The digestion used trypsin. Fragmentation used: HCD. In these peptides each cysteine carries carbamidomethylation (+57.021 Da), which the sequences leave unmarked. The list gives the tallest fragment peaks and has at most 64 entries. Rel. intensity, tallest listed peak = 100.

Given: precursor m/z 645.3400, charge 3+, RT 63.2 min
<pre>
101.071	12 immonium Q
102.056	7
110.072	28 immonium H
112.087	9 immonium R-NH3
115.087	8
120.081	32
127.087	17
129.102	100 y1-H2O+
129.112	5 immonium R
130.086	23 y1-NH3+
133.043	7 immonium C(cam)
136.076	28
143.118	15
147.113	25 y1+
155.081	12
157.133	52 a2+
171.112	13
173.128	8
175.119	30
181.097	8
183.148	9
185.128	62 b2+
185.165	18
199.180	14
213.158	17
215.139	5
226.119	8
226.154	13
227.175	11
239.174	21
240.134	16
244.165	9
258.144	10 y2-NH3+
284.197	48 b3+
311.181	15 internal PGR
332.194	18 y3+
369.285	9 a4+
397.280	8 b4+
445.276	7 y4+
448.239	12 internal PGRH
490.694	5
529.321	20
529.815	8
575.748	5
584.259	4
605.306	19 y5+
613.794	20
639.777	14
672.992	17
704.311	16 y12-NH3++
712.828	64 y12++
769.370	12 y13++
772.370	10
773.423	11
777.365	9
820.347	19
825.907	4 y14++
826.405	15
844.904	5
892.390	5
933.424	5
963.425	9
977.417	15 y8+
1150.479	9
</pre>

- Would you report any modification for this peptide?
  No modifications to list.

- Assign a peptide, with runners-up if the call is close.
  {"LAVLLPGRHPCDCLGQK": "99%"}

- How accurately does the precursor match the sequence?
  m/z calculated: 645.3415. Resulting error: -2.3 ppm.

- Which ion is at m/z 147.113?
  Ion y1+ is the peak at m/z 147.113: the last residue (K), charge 1+.